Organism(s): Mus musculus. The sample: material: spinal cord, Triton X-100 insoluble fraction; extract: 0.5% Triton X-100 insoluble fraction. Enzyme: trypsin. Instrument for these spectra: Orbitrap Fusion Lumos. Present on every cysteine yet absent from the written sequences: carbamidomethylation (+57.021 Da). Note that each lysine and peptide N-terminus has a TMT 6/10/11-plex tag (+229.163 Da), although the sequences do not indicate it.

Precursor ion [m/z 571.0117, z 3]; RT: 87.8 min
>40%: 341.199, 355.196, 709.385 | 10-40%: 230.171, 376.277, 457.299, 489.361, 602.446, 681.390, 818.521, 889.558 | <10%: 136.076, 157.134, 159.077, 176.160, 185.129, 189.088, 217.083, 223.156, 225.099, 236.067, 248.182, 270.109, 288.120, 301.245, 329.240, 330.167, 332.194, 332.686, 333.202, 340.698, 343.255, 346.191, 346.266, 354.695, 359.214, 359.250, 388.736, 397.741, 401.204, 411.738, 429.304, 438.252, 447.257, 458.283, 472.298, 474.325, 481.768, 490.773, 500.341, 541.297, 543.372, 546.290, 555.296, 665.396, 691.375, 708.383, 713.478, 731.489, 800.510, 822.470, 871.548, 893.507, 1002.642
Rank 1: VQDHIASELLK [0.99]
Modified residues: only the fixed ones
Elemental formula: C71[13C]8H133N17[15N]2O22
Theoretical neutral mass: 1710.0082 Da
Backbone bonds with an ion: 9 of 10
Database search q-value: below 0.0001
Neutral mass: 1710.013 Da
Stretches of unproven order: D3-H4
Explained peaks:
b4 2+	355.196
b4	709.385
y1	376.277
y2	489.361
tag ion	230.171
y6	889.558
y5	818.521
y3	602.446
b2	457.299
a4	681.390
b5 2+	411.738
b7-H2O 2+	481.768
b6 2+	447.257
b1	329.240
y4	731.489
b4-H2O	691.375
b7 2+	490.773
a1	301.245
b8-H2O 2+	546.290
b4-H2O 2+	346.191
internal-SE	217.083
internal-ASE-H2O	270.109
y4-H2O	713.478
y6-H2O	871.548
internal-ASE	288.120
b8 2+	555.296
b5	822.470
y7	1002.642
internal-SEL	330.167
internal-IASE	401.204
internal-IA	185.129
internal-IA-CO	157.134
y5-H2O	800.510
b6-H2O 2+	438.252
b6	893.507
a2	429.304
internal-AS	159.077
y1-NH3	359.250
internal-SE-CO	189.088